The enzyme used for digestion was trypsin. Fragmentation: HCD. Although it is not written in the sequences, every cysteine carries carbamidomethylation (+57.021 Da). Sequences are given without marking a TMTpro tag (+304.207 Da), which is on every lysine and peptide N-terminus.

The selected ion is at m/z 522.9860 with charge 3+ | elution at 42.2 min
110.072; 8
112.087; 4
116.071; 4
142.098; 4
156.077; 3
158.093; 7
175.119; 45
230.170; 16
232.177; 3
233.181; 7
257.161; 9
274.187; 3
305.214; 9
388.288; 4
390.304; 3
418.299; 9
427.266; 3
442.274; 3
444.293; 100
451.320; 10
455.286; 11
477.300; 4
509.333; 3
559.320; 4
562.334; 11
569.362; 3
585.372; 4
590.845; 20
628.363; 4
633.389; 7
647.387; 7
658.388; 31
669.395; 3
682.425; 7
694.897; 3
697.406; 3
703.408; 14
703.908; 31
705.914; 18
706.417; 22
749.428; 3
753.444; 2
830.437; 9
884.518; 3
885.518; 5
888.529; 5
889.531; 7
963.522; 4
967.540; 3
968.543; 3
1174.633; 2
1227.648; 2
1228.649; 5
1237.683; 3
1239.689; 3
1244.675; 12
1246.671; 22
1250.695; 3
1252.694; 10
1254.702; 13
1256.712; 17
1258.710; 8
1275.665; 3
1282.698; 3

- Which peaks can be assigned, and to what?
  {"175.12": "y1 +R", "274.19": "y2 +V", "444.29": "y4 +GL", "559.32": "y5 +D", "658.39": "y6 +V", "830.44": "y8 +GD", "455.29": "b3^2+ +KGD", "562.33": "b5^2+ +VD", "590.85": "b6^2+ +G", "647.39": "b7^2+ +L", "158.09": "y1-17", "257.16": "y2-17", "427.27": "y4-17", "112.09": "immonium R-17", "305.21": "whole tag"}

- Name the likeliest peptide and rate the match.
  KGDVDGLVR
Probability correct: 99%
Runners-up: n/a

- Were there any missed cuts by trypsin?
  The enzyme failed to cut after K1, giving a count of 1.

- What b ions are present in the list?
  b3, b5, b6 and b7.

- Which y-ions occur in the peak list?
  y1, y2, y4, y5, y6 and y8.

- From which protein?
  Nesprin-2 (SYNE2, Q8WXH0, Homo sapiens), residues 5692 to 5700.